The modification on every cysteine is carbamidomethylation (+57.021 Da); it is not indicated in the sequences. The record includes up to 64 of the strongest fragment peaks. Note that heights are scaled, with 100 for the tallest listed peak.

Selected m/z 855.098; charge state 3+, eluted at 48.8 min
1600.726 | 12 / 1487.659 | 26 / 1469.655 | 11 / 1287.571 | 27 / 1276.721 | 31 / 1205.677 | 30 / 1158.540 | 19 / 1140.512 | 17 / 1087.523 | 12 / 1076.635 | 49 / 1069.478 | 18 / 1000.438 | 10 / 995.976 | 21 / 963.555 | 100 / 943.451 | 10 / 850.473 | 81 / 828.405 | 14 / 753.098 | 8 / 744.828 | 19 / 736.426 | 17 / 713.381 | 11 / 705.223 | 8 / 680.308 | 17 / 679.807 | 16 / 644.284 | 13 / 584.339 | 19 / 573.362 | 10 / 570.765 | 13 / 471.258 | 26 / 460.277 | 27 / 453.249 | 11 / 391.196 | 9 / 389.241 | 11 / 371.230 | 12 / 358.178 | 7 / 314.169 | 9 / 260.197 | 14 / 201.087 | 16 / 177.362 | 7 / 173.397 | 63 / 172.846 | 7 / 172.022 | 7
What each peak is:
- 260.197: y2 +IK
- 389.241: y3 +Q(deam)
- 460.277: y4 +A
- 573.362: y5 +L
- 736.426: y6 +Y
- 850.473: y7 +N
- 963.555: y8 +I
- 1076.635: y9 +I
- 1205.677: y10 +E
- 1276.721: y11 +A
- 358.178: b4
- 471.258: b5 +I
- 584.339: b6 +I
- 713.381: b7 +E
- 828.405: b8 +D
- 943.451: b9 +D
- 1158.540: b12 +GSA
- 1287.571: b13 +E
- 1487.659: b15 +AE
- 1600.726: b16 +I
- 371.230: y3-H2O
- 453.249: b5-H2O
- 1069.478: b11-H2O
- 1140.512: b12-H2O
- 1469.655: b15-H2O
- 201.087: internal AE
- 314.169: internal AEI
- 391.196: internal INY
Call: TAGQIIEDDGSAEAEIINYLAQ(deam)IK
Posterior probability: 99%
Competing matches: none in contention
Mods: deamidation on Q22
Explained intensity: 74%
Species: Ferrimicrobium acidiphilum
Residues whose order the peaks leave open: T1-Q4, G10-A12, I23-K24

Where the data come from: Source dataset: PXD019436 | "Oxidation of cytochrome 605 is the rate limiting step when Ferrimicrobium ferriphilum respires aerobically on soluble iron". Taxonomy: Ferrimicrobium acidiphilum DSM 19497. Sample conditions: run type: fraction series; strain: DSM 19497; material: cells; fraction: basic reverse phase fraction 08. The enzyme used for digestion was trypsin. Which instrument and fragmentation? Orbitrap Fusion and HCD.